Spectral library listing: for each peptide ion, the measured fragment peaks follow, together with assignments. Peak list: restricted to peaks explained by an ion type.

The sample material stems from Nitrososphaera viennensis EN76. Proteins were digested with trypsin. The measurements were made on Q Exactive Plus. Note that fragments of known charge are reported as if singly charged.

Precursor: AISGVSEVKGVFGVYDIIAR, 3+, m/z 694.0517
157.134 100 a2
175.119 6 y1
185.128 24 b2
201.123 29 internal-IS
217.083 3 internal-SE
228.170 4 internal-VK
229.131 4 y2-NH3
244.129 4 internal-SGV
272.158 2 b3
359.239 5 y3
472.324 13 y4
587.352 13 y5
750.416 33 y6
826.948 2 y15^2
906.510 26 y8
948.511 31 y18^2
1053.567 27 y9
1209.665 61 y11
1337.758 26 y12
1436.818 6 y13
Conf.: secure